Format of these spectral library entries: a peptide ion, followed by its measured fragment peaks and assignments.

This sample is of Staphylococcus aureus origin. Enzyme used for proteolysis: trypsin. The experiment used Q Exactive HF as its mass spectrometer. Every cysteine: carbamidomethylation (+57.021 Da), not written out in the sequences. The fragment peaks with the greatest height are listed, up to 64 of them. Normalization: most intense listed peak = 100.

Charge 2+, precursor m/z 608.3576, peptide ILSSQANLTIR
<mz>84.045</mz><i>6</i> "Q-NH3 immonium"
<mz>84.081</mz><i>12</i>
<mz>86.097</mz><i>100</i> "L/I immonium"
<mz>101.071</mz><i>8</i> "Q immonium"
<mz>102.055</mz><i>5</i>
<mz>110.072</mz><i>23</i>
<mz>112.087</mz><i>5</i> "R-NH3 immonium"
<mz>115.087</mz><i>5</i>
<mz>116.071</mz><i>6</i>
<mz>120.081</mz><i>21</i>
<mz>129.102</mz><i>13</i>
<mz>130.086</mz><i>5</i>
<mz>136.076</mz><i>7</i>
<mz>141.102</mz><i>5</i>
<mz>145.061</mz><i>5</i>
<mz>147.113</mz><i>9</i>
<mz>155.082</mz><i>5</i>
<mz>156.077</mz><i>7</i>
<mz>157.097</mz><i>13</i>
<mz>157.134</mz><i>53</i>
<mz>158.093</mz><i>13</i> "y1-NH3"
<mz>159.091</mz><i>8</i>
<mz>171.076</mz><i>5</i>
<mz>175.119</mz><i>38</i> "y1"
<mz>185.092</mz><i>7</i>
<mz>185.129</mz><i>49</i>
<mz>199.181</mz><i>34</i> "a2"
<mz>201.123</mz><i>8</i>
<mz>202.082</mz><i>10</i>
<mz>207.113</mz><i>8</i>
<mz>212.103</mz><i>5</i>
<mz>216.098</mz><i>9</i>
<mz>224.103</mz><i>9</i>
<mz>227.176</mz><i>11</i> "b2"
<mz>235.108</mz><i>6</i>
<mz>242.114</mz><i>11</i>
<mz>244.166</mz><i>18</i>
<mz>267.109</mz><i>6</i>
<mz>285.119</mz><i>5</i>
<mz>285.156</mz><i>7</i>
<mz>288.203</mz><i>27</i> "y2"
<mz>313.151</mz><i>7</i>
<mz>356.201</mz><i>5</i>
<mz>380.212</mz><i>8</i>
<mz>389.251</mz><i>6</i> "y3"
<mz>417.246</mz><i>6</i>
<mz>427.230</mz><i>8</i> "int. QANL"
<mz>502.335</mz><i>8</i> "y4"
<mz>516.314</mz><i>5</i>
<mz>570.786</mz><i>5</i>
<mz>587.351</mz><i>14</i>
<mz>591.296</mz><i>5</i>
<mz>603.311</mz><i>5</i>
<mz>614.303</mz><i>6</i>
<mz>616.378</mz><i>6</i> "y5"
<mz>687.416</mz><i>12</i> "y6"
<mz>716.394</mz><i>15</i>
<mz>721.848</mz><i>6</i>
<mz>853.454</mz><i>14</i>
<mz>902.505</mz><i>9</i> "y8"
<mz>929.505</mz><i>5</i>
<mz>989.538</mz><i>27</i> "y9"
<mz>1039.517</mz><i>10</i>
<mz>1140.565</mz><i>5</i>
Certainty: near certain

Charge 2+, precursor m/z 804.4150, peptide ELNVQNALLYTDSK
<mz>120.081</mz><i>15</i>
<mz>129.066</mz><i>12</i>
<mz>129.102</mz><i>62</i> "y1-H2O"
<mz>130.065</mz><i>8</i>
<mz>130.087</mz><i>13</i> "y1-NH3"
<mz>136.076</mz><i>52</i> "Y immonium"
<mz>141.103</mz><i>9</i>
<mz>147.113</mz><i>26</i> "y1"
<mz>159.092</mz><i>17</i>
<mz>169.097</mz><i>14</i>
<mz>169.134</mz><i>13</i>
<mz>175.119</mz><i>14</i>
<mz>183.149</mz><i>15</i>
<mz>185.129</mz><i>11</i> "int. AL"
<mz>186.124</mz><i>48</i> "int. NV-CO"
<mz>197.129</mz><i>79</i>
<mz>207.113</mz><i>21</i>
<mz>211.144</mz><i>18</i>
<mz>213.900</mz><i>10</i>
<mz>214.119</mz><i>19</i> "int. NV"
<mz>215.139</mz><i>91</i> "a2"
<mz>216.134</mz><i>8</i> "y2-H2O"
<mz>217.137</mz><i>11</i>
<mz>225.124</mz><i>55</i> "b2-H2O"
<mz>228.134</mz><i>25</i> "int. LN"
<mz>234.145</mz><i>68</i> "y2"
<mz>235.108</mz><i>14</i>
<mz>243.110</mz><i>12</i> "int. QN"
<mz>243.134</mz><i>47</i> "b2"
<mz>277.155</mz><i>9</i> "int. LY"
<mz>294.145</mz><i>11</i>
<mz>297.119</mz><i>11</i>
<mz>299.171</mz><i>23</i> "int. NAL"
<mz>306.160</mz><i>14</i>
<mz>314.147</mz><i>19</i> "int. QNA"
<mz>339.167</mz><i>100</i> "b3-H2O"
<mz>343.198</mz><i>17</i>
<mz>344.181</mz><i>15</i>
<mz>349.172</mz><i>29</i> "y3"
<mz>357.177</mz><i>54</i> "b3"
<mz>382.209</mz><i>16</i>
<mz>393.214</mz><i>10</i>
<mz>410.204</mz><i>23</i>
<mz>410.240</mz><i>20</i>
<mz>412.255</mz><i>13</i> "int. NALL"
<mz>427.231</mz><i>11</i> "int. QNAL"
<mz>432.210</mz><i>10</i> "y4-H2O"
<mz>438.235</mz><i>19</i> "b4-H2O"
<mz>450.220</mz><i>57</i> "y4"
<mz>471.292</mz><i>8</i>
<mz>523.289</mz><i>14</i>
<mz>595.272</mz><i>15</i> "y5-H2O"
<mz>613.283</mz><i>75</i> "y5"
<mz>726.368</mz><i>50</i> "y6"
<mz>751.375</mz><i>12</i> "b7-H2O"
<mz>839.451</mz><i>27</i> "y7"
<mz>910.488</mz><i>21</i> "y8"
<mz>938.479</mz><i>10</i>
<mz>939.477</mz><i>11</i>
<mz>1024.531</mz><i>27</i> "y9"
<mz>1051.563</mz><i>8</i>
<mz>1135.566</mz><i>23</i> "y10-NH3"
<mz>1152.591</mz><i>12</i> "y10"
<mz>1251.659</mz><i>11</i> "y11"
Certainty: near certain

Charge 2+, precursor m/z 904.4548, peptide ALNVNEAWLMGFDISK
<mz>129.066</mz><i>25</i>
<mz>129.102</mz><i>42</i> "y1-H2O"
<mz>130.086</mz><i>41</i> "y1-NH3"
<mz>136.076</mz><i>100</i>
<mz>143.118</mz><i>25</i>
<mz>147.113</mz><i>44</i> "y1"
<mz>157.134</mz><i>44</i> "a2"
<mz>159.092</mz><i>29</i> "W immonium"
<mz>161.129</mz><i>39</i>
<mz>172.072</mz><i>20</i>
<mz>175.119</mz><i>46</i>
<mz>183.113</mz><i>31</i>
<mz>185.129</mz><i>41</i> "b2"
<mz>186.124</mz><i>50</i>
<mz>187.072</mz><i>20</i>
<mz>201.087</mz><i>26</i>
<mz>201.124</mz><i>52</i>
<mz>212.103</mz><i>63</i>
<mz>214.118</mz><i>21</i>
<mz>215.139</mz><i>22</i>
<mz>217.136</mz><i>21</i>
<mz>227.102</mz><i>22</i>
<mz>228.134</mz><i>62</i>
<mz>229.118</mz><i>36</i>
<mz>234.145</mz><i>47</i> "y2"
<mz>235.108</mz><i>21</i>
<mz>237.123</mz><i>21</i>
<mz>242.150</mz><i>32</i>
<mz>243.134</mz><i>24</i>
<mz>244.093</mz><i>37</i>
<mz>254.150</mz><i>20</i>
<mz>258.109</mz><i>22</i>
<mz>263.103</mz><i>24</i>
<mz>274.213</mz><i>31</i>
<mz>299.171</mz><i>68</i> "b3"
<mz>300.156</mz><i>24</i>
<mz>303.548</mz><i>51</i>
<mz>315.130</mz><i>24</i> "int. NEA"
<mz>343.161</mz><i>32</i> "int. VNE"
<mz>345.105</mz><i>30</i>
<mz>387.297</mz><i>28</i>
<mz>437.215</mz><i>25</i>
<mz>462.255</mz><i>23</i> "y4"
<mz>518.336</mz><i>39</i>
<mz>551.257</mz><i>48</i>
<mz>631.421</mz><i>29</i>
<mz>664.343</mz><i>25</i>
<mz>666.346</mz><i>44</i> "y6"
<mz>779.370</mz><i>75</i> "y7-H2O"
<mz>786.390</mz><i>39</i>
<mz>797.382</mz><i>23</i> "y7"
<mz>860.498</mz><i>20</i>
<mz>878.438</mz><i>53</i>
<mz>906.592</mz><i>73</i>
<mz>910.467</mz><i>33</i> "y8"
<mz>946.473</mz><i>23</i>
<mz>947.461</mz><i>28</i>
<mz>975.517</mz><i>65</i>
<mz>998.601</mz><i>20</i>
<mz>1033.491</mz><i>34</i>
<mz>1034.489</mz><i>34</i>
<mz>1096.547</mz><i>31</i> "y9"
<mz>1269.709</mz><i>28</i>
<mz>1318.644</mz><i>50</i>
Certainty: near certain